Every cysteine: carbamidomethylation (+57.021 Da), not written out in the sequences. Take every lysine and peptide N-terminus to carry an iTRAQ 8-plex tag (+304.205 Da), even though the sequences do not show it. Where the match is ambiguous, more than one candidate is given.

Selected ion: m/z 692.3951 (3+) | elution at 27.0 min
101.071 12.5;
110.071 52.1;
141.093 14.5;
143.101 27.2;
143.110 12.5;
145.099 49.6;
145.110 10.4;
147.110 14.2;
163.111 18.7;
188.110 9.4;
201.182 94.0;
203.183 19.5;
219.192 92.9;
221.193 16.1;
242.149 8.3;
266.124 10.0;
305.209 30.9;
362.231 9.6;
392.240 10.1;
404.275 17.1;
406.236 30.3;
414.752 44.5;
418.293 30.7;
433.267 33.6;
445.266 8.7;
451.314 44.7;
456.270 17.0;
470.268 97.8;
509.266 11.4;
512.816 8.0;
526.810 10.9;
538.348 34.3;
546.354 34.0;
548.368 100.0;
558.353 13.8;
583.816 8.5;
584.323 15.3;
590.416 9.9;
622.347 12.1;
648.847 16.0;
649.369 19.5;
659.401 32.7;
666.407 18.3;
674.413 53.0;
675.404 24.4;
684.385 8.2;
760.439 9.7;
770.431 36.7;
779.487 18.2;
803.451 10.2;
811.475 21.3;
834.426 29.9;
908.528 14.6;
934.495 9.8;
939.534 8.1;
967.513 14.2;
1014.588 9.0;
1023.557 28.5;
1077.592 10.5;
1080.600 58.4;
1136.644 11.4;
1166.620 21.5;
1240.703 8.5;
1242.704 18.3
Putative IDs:
* QLQHQIN[Deamidated]EIQSK, 99%
Modifications: deamidation on N7 | Elemental formula: C76[13C]14H151N25[15N]2O28 | Calculated monoisotopic mass: 2074.1632 Da | Precursor mass error: +0.1 ppm | Matched intensity: 35% | Bonds covered: 11 of 11 | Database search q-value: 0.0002 | Protein's organism: Penaeus vannamei | Neutral mass: 2074.163 Da | Residues the ladder does not order: none
Assignments:
470.268,b5++
674.413,b3
110.071,Imm-H
451.314,y1
538.348,y2
546.354,b2
433.267,b1
406.236,b4++
1023.557,y6
811.475,b4
666.407,y3
779.487,y4
648.847,b8++
584.323,b7++
908.528,y5
101.071,Imm-Q
1136.644,y7
526.810,b6++
939.534,b5

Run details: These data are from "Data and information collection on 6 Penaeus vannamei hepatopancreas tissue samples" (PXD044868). Sampled organism(s): Penaeus vannamei. The sample: material: hepatopancreas; treatment: white spot syndrome virus infection; time: 12 h post infection. Proteins were digested with trypsin. Acquisition instrument: Q Exactive HF.